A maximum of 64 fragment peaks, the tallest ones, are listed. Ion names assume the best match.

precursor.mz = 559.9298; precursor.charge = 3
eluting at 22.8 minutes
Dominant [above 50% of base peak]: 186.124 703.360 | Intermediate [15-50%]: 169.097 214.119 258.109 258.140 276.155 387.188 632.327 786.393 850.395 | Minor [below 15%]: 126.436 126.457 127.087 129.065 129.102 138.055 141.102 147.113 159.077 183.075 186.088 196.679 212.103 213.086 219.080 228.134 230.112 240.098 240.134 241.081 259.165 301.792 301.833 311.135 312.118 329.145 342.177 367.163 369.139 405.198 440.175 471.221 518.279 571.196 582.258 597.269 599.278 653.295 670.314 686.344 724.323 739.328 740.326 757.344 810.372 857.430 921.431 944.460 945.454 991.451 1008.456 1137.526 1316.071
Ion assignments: 186.124 a2+, 703.360 y6+, 850.395 y7+, 632.327 y5+, 214.119 b2+, 786.393 y7-CH4SO+, 276.155 y2+, 258.109 int(QE), 387.188 y3-H2O+, 258.140 y2-H2O+, 1008.456 y9+, 147.113 y1+, 129.102 y1-H2O+, 518.279 y4+, 921.431 y8+, 342.177 b3+, 329.145 int(QEA), 405.198 y3+, 219.080 int(AM(ox)), 740.326 b8-NH3+, 228.134 int(VQ), 240.098 int(QE-H2O), 857.430 y8-CH4SO+, 230.112 int(ASA), 311.135 int(QEA-H2O), 739.328 b8-H2O+, 653.295 b7-NH3+, 471.221 b4+, 186.088 int(AN), 724.323 y14-NH3++, 599.278 b6+, 159.077 int(AS), 670.314 b7+, 212.103 int(ASA-H2O), 810.372 b9-H2O+, 582.258 b6-NH3+, 991.451 y9-NH3+, 757.344 b8+, 129.065 int(AG)
Suggested sequence: NVQEAGASAM(ox)ANLEEK, 99%
PTMs: oxidation on M10
Calculated mass: 1676.7676 Da
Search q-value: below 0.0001
From protein: Importin N-terminal domain-containing protein (SMACR_02551, A0A8S8ZGY0)
Location: 534-549
Residues the ladder does not order: N1-V2, A5-G6

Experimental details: Sample species: Sordaria macrospora. Sample conditions: strain: R19027 (wild type); genotype: wild type; genome: PRJNA391581; material: mycelium; time: 7 days; medium: BMM liquid medium; method: trypsin digestion, pH 8. Cleaved with trypsin.